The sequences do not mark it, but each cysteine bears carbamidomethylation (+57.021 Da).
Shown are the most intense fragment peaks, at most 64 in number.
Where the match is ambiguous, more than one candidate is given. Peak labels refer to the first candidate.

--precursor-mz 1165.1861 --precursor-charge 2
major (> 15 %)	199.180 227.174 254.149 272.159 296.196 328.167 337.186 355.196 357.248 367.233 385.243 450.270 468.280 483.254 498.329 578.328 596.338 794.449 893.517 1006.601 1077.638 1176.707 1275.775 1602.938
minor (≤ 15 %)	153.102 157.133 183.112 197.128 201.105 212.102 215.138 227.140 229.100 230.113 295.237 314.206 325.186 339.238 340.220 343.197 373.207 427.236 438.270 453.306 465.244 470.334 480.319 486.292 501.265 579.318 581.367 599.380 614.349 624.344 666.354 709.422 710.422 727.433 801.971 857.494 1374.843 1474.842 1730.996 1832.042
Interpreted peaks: y5 at 624.344; y7 +GL at 794.449; y8 +V at 893.517; y9 +I at 1006.601; y10 +A at 1077.638; y11 +V at 1176.707; y12 +V at 1275.775; y13 +V at 1374.843; y15 +PM at 1602.938; y15++ at 801.971; y16 +Q at 1730.996; y17 +T at 1832.042; b2 +IL at 227.174; b3 +S at 314.206; b4 +A at 385.243; b5 +I at 498.329; b6 +T at 599.380; b7 +Q at 727.433; y16-NH3++ at 857.494; b3-H2O at 296.196; b4-H2O at 367.233; b5-H2O at 480.319; b6-H2O at 581.367; b7-H2O at 709.422; a2 at 199.180; a4 at 357.248; a5 at 470.334; internal IT-H2O at 197.128; internal PM-CO at 201.105; internal TQ-H2O at 212.102; internal IT at 215.138; internal PM at 229.100; internal TQ at 230.113; internal LSA-H2O at 254.149; internal LSA at 272.159; internal ITQ-H2O at 325.186; internal PMV at 328.167; internal ITQ at 343.197; internal SAIT at 373.207; internal PMVV at 427.236
Match: ILSAITQPMVVVAIVGLYRTGK
Confidence in the match: 0.99
PTMs: none; Explained intensity: 72%; Bonds covered: 14 of 21; Protein's organism: Homo sapiens; Neutral mass: 2328.358 Da; Order not shown by the fragments: P8-M9, G16-L17, Y18-K22

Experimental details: Organism: Homo sapiens. The protein sample was treated with trypsin for digestion. The spectra were recorded with HCD fragmentation.